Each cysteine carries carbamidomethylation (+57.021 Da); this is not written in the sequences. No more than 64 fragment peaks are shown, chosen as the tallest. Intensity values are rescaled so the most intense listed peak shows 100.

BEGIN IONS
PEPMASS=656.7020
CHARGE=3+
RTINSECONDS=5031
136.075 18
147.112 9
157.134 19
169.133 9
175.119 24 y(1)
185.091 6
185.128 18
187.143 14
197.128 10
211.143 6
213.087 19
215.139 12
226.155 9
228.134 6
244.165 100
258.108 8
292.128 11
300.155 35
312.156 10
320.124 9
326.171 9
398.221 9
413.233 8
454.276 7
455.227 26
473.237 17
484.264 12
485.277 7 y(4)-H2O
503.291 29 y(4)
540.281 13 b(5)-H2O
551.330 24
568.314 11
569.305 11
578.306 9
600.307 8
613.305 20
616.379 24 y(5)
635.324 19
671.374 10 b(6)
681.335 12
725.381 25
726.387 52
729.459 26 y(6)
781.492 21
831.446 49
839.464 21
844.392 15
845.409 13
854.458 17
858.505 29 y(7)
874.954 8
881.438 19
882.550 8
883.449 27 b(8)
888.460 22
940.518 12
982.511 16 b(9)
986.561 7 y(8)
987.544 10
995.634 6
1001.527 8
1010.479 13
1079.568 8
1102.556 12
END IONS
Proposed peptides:
#1 NSLKDLPDVQELITQVR, probability 90%
Formula: C85H146N24O29 | Precursor mass error: +7.8 ppm | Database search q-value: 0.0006 | Protein's organism: Homo sapiens | Order taken from the database: N1-L6, P7-D8, T14-V16

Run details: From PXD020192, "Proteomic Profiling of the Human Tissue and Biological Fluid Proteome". The sample was obtained from Homo sapiens. Proteolysis: trypsin. The mass spectrometer used was Q Exactive HF, with HCD as the fragmentation method.